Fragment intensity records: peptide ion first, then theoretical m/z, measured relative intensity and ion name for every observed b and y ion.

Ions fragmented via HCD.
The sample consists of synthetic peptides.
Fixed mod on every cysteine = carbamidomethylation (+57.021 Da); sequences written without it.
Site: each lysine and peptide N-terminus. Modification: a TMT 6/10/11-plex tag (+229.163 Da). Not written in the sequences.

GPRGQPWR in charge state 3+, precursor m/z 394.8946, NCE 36
175.119,100 = y(1)
229.629,6 = y(3)++
270.676,7 = b(3)++
287.192,15 = b(1)
363.216,19 = b(5)++
458.251,20 = y(3)
504.782,5 = b(7)++
597.367,6 = b(4)
643.331,9 = y(5)

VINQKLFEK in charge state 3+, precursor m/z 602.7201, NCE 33
329.239,100 = b(1)
376.276,57 = y(1)
442.323,29 = b(2)
505.318,29 = y(2)
521.345,100 = b(5)++
556.366,14 = b(3)
561.868,29 = y(5)++
577.887,86 = b(6)++
625.897,29 = y(6)++
651.421,43 = b(7)++
652.387,57 = y(3)
682.919,57 = y(7)++
715.942,43 = b(8)++
739.461,86 = y(8)++
765.471,29 = y(4)

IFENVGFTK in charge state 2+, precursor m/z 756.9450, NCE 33
343.254,100 = b(1)
376.276,60 = y(1)
477.323,32 = y(2)
490.323,37 = b(2)
619.365,49 = b(3)
624.392,22 = y(3)
681.413,93 = y(4)
733.408,57 = b(4)
780.482,30 = y(5)
832.477,47 = b(5)
889.498,21 = b(6)
894.525,41 = y(6)
1023.567,33 = y(7)
1036.567,16 = b(7)
1137.614,13 = b(8)
1170.636,79 = y(8)

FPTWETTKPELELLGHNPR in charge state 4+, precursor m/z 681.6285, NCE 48
175.119,27 = y(1)
262.140,8 = y(4)++
272.172,33 = y(2)
290.651,8 = y(5)++
377.239,100 = b(1)
386.215,17 = y(3)
474.291,9 = b(2)
523.274,13 = y(4)
575.339,55 = b(3)
580.295,55 = y(5)
693.379,26 = y(6)
725.411,10 = b(8)++
761.418,19 = b(4)
806.463,16 = y(7)
838.458,9 = b(10)++
890.461,14 = b(5)
917.523,3 = y(14)++
935.506,6 = y(8)
959.522,4 = b(12)++
991.509,4 = b(6)
1048.590,5 = y(9)
1274.685,10 = y(11)

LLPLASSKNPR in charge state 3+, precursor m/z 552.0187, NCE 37
175.119,10 = y(1)
272.172,20 = y(2)
343.254,57 = b(1)
372.240,2 = y(4)++
386.215,3 = y(3)
415.756,3 = y(5)++
456.338,68 = b(2)
459.272,4 = y(6)++
494.790,6 = y(7)++
599.859,100 = y(9)++
634.921,13 = b(8)++
656.401,40 = y(10)++
666.475,17 = b(4)
691.942,27 = b(9)++
737.512,7 = b(5)
740.469,7 = b(10)++
830.505,3 = y(5)
917.537,6 = y(6)
988.574,6 = y(7)
1101.658,3 = y(8)
1198.711,17 = y(9)
1311.795,1 = y(10)

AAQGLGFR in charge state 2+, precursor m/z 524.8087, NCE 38
175.119,100 = y(1)
301.207,39 = b(1)
322.187,5 = y(2)
372.244,29 = b(2)
379.209,9 = y(3)
500.303,28 = b(3)
549.314,16 = y(5)
557.324,70 = b(4)
670.409,31 = b(5)
677.373,9 = y(6)
727.430,56 = b(6)
748.410,25 = y(7)
874.498,15 = b(7)

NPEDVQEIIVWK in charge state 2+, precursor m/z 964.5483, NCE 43
344.213,100 = b(1)
376.276,51 = y(1)
441.266,6 = b(2)
562.355,58 = y(2)
570.308,15 = b(3)
661.423,27 = y(3)
685.335,75 = b(4)
774.508,13 = y(4)
784.404,18 = b(5)
887.592,3 = y(5)
912.462,15 = b(6)
1016.634,3 = y(6)
1041.505,26 = b(7)
1144.693,1 = y(7)
1154.589,10 = b(8)
1243.761,1 = y(8)
1267.673,3 = b(9)

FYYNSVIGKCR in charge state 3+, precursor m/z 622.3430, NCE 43
175.119,53 = y(1)
335.150,12 = y(2)
375.218,10 = y(4)++
377.239,85 = b(1)
431.760,9 = y(5)++
481.294,4 = y(6)++
524.810,12 = y(7)++
540.302,100 = b(2)
581.832,7 = y(8)++
663.364,16 = y(9)++
703.365,60 = b(3)
744.895,15 = y(10)++
749.429,27 = y(4)
817.408,50 = b(4)
862.513,25 = y(5)
904.440,40 = b(5)
961.581,8 = y(6)
1003.509,11 = b(6)
1048.614,14 = y(7)
1162.656,14 = y(8)
1325.720,7 = y(9)
1488.783,4 = y(10)

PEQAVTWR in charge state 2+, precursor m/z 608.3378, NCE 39
175.119,97 = y(1)
281.161,2 = y(4)++
327.223,2 = b(1)
361.198,21 = y(2)
456.266,52 = b(2)
462.246,15 = y(3)
561.314,7 = y(4)
584.324,88 = b(3)
632.352,12 = y(5)
655.361,100 = b(4)
754.430,36 = b(5)
760.410,26 = y(6)
855.477,14 = b(6)
889.453,8 = y(7)

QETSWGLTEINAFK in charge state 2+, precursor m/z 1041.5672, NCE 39
358.229,68 = b(1)
376.276,100 = y(1)
487.271,70 = b(2)
523.344,50 = y(2)
588.319,43 = b(3)
594.381,38 = y(3)
675.351,51 = b(4)
708.424,41 = y(4)
821.508,18 = y(5)
861.430,19 = b(5)
918.452,28 = b(6)
950.551,10 = y(6)
1031.536,18 = b(7)
1051.599,11 = y(7)
1132.584,8 = b(8)
1164.683,3 = y(8)
1221.704,12 = y(9)
1261.626,12 = b(9)
1374.710,3 = b(10)
1407.783,3 = y(10)
1488.753,3 = b(11)
1494.815,3 = y(11)

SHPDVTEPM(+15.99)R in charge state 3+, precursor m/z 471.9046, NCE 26
175.119,3 = y(1)
210.107,1 = y(3)++
227.634,5 = b(2)++
317.202,6 = b(1)
333.674,74 = b(4)++
383.208,27 = b(5)++
419.207,24 = y(3)
433.732,9 = b(6)++
454.261,100 = b(2)
480.726,91 = y(8)++
498.253,13 = b(7)++
546.780,1 = b(8)++
548.250,10 = y(4)
549.256,2 = y(9)++
620.297,1 = b(9)++
649.297,32 = y(5)
666.341,3 = b(4)
748.366,18 = y(6)
765.409,2 = b(5)
863.393,8 = y(7)
960.445,2 = y(8)
995.500,1 = b(7)

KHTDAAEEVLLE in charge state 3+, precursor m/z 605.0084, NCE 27
148.060,10 = y(1)
261.145,21 = y(2)
374.229,2 = y(3)
470.784,4 = b(4)++
506.303,1 = b(5)++
541.822,3 = b(6)++
606.343,8 = b(7)++
670.864,75 = b(8)++
720.398,100 = b(9)++
776.940,47 = b(10)++
833.482,1 = b(11)++

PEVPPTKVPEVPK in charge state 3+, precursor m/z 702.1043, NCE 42
327.223,1 = b(1)
376.276,23 = y(1)
456.266,91 = b(2)
473.328,100 = y(2)
555.334,46 = b(3)
572.397,12 = y(3)
604.376,22 = b(7)++
627.913,2 = y(7)++
652.387,4 = b(4)
653.910,10 = b(8)++
701.440,5 = y(4)
702.437,13 = b(9)++
726.963,6 = y(9)++
766.958,7 = b(10)++
775.490,17 = y(10)++
798.492,33 = y(5)
816.492,2 = b(11)++
850.487,2 = b(6)
897.561,4 = y(6)
1549.972,1 = y(10)